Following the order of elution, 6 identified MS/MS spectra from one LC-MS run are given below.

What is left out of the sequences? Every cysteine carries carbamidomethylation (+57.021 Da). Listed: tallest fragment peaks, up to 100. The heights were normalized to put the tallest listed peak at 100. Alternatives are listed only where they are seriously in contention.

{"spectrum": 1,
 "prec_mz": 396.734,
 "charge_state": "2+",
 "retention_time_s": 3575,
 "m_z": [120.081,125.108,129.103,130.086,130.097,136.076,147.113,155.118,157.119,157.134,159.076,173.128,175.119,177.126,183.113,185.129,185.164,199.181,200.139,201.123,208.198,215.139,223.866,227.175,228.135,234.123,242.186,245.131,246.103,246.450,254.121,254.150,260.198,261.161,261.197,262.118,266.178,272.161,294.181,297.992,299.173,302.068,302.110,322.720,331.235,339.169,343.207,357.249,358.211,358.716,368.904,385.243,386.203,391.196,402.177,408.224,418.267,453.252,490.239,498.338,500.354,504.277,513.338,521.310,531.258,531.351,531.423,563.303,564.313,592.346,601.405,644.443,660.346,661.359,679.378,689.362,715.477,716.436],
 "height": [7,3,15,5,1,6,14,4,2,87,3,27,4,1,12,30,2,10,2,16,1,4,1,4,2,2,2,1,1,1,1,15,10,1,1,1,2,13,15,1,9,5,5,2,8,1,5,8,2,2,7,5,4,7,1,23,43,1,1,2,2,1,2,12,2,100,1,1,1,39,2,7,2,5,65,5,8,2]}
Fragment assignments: [(120.081, "Imm-F"), (129.103, "y1-H2O"), (130.086, "y1-NH3"), (147.113, "y1"), (173.128, "a2"), (183.113, "b2-H2O"), (201.123, "b2"), (254.150, "b3-H2O"), (261.161, "y4^2"), (272.161, "b3"), (294.181, "y2"), (299.173, "int. AIN"), (357.249, "a4"), (385.243, "b4"), (386.203, "int. SAIN"), (391.196, "y3-NH3"), (408.224, "y3"), (504.277, "y4-NH3"), (521.310, "y4"), (592.346, "y5"), (679.378, "y6")]
What it could be:
#1 LSAINFK [0.99]

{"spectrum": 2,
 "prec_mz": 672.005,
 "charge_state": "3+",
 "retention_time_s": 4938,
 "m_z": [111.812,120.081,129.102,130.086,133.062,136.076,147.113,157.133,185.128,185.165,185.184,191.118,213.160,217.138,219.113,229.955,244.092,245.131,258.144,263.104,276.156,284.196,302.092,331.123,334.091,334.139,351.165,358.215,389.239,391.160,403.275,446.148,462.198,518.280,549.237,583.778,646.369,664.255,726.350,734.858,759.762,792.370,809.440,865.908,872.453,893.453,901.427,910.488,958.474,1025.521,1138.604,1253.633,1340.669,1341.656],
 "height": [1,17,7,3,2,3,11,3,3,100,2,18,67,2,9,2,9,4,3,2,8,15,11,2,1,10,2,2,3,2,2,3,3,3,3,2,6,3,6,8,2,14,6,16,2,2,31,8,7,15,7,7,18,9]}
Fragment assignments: [(120.081, "Imm-F"), (129.102, "y1-H2O"), (130.086, "y1-NH3"), (136.076, "Imm-Y"), (147.113, "y1"), (157.133, "int. LA-CO"), (185.128, "int. LA"), (185.165, "a2"), (191.118, "int. AF-CO"), (213.160, "b2"), (219.113, "int. AF"), (244.092, "int. DQ"), (258.144, "y2-H2O"), (263.104, "int. FD"), (276.156, "y2"), (284.196, "b3"), (331.123, "int. DQS"), (334.139, "int. AFD"), (389.239, "y3"), (391.160, "int. FDQ"), (446.148, "int. DQSD"), (462.198, "int. AFDQ"), (518.280, "y4"), (646.369, "y5"), (726.350, "y12-NH3^2"), (734.858, "y12^2"), (792.370, "y13^2"), (809.440, "y6"), (865.908, "y14^2"), (893.453, "y7-NH3"), (901.427, "y15^2"), (910.488, "y7"), (1025.521, "y8"), (1138.604, "y9"), (1253.633, "y10"), (1340.669, "y11")]
What it could be:
#1 VLAFDQSDIDTYKELEK [0.99]

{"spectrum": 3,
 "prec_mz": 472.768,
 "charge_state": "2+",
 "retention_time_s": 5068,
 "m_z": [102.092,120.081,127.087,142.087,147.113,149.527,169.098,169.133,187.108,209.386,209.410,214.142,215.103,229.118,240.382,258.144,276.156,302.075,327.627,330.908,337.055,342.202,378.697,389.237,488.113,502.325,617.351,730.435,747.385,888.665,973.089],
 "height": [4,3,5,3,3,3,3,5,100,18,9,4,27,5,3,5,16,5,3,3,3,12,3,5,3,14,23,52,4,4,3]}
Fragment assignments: [(147.113, "y1"), (187.108, "a2"), (215.103, "b2"), (229.118, "int. ID"), (258.144, "y2-H2O"), (276.156, "y2"), (342.202, "int. IDL"), (389.237, "y3"), (502.325, "y4"), (617.351, "y5"), (730.435, "y6")]
What it could be:
#1 DVIDLIEK [0.99]

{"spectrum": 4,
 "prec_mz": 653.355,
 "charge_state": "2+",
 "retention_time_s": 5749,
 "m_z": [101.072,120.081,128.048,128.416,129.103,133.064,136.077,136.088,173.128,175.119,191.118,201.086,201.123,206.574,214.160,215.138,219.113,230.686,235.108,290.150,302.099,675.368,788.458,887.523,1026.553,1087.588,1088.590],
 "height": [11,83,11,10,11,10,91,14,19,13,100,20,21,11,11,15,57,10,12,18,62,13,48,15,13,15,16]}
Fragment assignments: [(120.081, "Imm-F"), (129.103, "y1-H2O"), (173.128, "int. SL-CO"), (191.118, "a2"), (201.086, "int. AE"), (201.123, "int. SL"), (219.113, "b2"), (290.150, "b3"), (675.368, "y6"), (788.458, "y7"), (887.523, "y8"), (1087.588, "y10"), (1088.590, "y10 iso1")]
What it could be:
#1 AFAEVLNSLDVK [0.90]

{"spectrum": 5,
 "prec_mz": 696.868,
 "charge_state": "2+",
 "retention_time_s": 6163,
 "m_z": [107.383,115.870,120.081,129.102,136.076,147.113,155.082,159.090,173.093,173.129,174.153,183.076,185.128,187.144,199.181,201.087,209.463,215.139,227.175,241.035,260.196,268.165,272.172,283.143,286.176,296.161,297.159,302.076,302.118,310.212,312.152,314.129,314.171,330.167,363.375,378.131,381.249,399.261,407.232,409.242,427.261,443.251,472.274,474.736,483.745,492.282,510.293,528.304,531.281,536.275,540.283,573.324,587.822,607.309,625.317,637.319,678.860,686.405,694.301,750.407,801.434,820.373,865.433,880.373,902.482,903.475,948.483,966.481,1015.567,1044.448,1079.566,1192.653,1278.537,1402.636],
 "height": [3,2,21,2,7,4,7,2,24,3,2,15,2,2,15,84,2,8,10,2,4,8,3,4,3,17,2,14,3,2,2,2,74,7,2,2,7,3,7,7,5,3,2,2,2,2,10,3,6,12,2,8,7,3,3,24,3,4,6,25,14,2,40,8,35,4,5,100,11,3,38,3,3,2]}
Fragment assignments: [(129.102, "y1-H2O"), (147.113, "y1"), (173.093, "a2"), (183.076, "b2-H2O"), (185.128, "int. AL"), (187.144, "int. LT-CO"), (199.181, "int. LL-CO"), (201.087, "b2"), (215.139, "int. LT"), (227.175, "int. LL"), (260.196, "y2"), (286.176, "a3"), (296.161, "b3-H2O"), (314.171, "b3"), (330.167, "int. LTD"), (378.131, "int. TEM(+15.99)"), (399.261, "int. ALLT"), (407.232, "y3"), (409.242, "b4-H2O"), (443.251, "int. LLTD"), (472.274, "y4-CH4SO"), (474.736, "y8-H2O^2"), (483.745, "y8^2"), (510.293, "b5-H2O"), (528.304, "b5"), (531.281, "y9-H2O^2"), (536.275, "y4"), (540.283, "y9^2"), (573.324, "y5-CH4SO"), (587.822, "y10-H2O^2"), (625.317, "b6-H2O"), (637.319, "y5"), (686.405, "y6-CH4SO"), (750.407, "y6"), (801.434, "y7-CH4SO"), (865.433, "y7"), (902.482, "y8-CH4SO"), (966.481, "y8"), (1015.567, "y9-CH4SO"), (1079.566, "y9"), (1192.653, "y10")]
What it could be:
#1 EALLTDLTEM(+15.99)LK [0.99]

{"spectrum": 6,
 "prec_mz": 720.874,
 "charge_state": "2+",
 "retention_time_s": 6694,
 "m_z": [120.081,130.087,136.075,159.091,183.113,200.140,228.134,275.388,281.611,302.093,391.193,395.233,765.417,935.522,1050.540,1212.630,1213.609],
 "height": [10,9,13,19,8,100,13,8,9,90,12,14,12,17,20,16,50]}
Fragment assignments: [(120.081, "Imm-F"), (130.087, "y1-NH3"), (136.075, "Imm-Y"), (200.140, "a2"), (228.134, "b2"), (391.193, "b3"), (395.233, "y3"), (765.417, "y6"), (935.522, "y8"), (1050.540, "y9"), (1213.609, "y10")]
What it could be:
#1 NLYDGLQELFTK [0.90]

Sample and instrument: Recorded for this sample: organism: Liquorilactobacillus hordei; strain: TMW 1.1822; material: whole culture cells; treatment: none (single culture); time: 10 hour; medium: water kefir medium. Protease for the digest: trypsin. The mass spectrometer used was Q Exactive HF, with HCD as the fragmentation method.